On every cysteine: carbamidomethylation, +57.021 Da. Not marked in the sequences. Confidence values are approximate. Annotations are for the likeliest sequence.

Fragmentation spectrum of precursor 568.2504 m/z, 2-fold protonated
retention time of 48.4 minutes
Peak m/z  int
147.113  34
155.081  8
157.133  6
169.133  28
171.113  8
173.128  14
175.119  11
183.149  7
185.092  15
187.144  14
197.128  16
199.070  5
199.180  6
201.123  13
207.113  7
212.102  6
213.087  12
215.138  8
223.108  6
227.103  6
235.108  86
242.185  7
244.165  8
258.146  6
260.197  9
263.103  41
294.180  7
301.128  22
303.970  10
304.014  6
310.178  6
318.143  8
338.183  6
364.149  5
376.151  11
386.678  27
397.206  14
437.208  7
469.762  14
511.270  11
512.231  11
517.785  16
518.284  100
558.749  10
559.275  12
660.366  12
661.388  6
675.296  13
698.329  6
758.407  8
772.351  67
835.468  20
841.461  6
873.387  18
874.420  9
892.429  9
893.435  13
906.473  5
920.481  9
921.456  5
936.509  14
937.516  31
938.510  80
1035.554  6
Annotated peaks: y1 +K (147.113) | y3 +YS (397.206) | y4 +D (512.231) | y5 +Y (675.296) | y6 +P (772.351) | y6(2+) (386.678) | y7 +T (873.387) | y7(2+) (437.208) | b2 +DF (263.103) | b3 +T (364.149) | a2 (235.108) | internal PYD (376.151)
Proposed peptides:
1. DFTPYDYSK, probability 99%
Modified residues: none; Molecular formula: C53H70N10O18; Theoretical neutral mass: 1134.4870 Da; Matched intensity: 32%; Bond coverage: 6 of 8; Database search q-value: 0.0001; Protein: Exosome complex component 10 (EXOSC10, E1BMZ5); Location: 866-874; Taxon: Bos taurus; Neutral mass: 1134.486 Da; Order taken from the database: D1-F2, Y7-S8

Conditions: organism=Bos taurus. Sample conditions: material: testes parenchyma. The sample was digested using trypsin. Instrument: Q Exactive (fragmentation by HCD).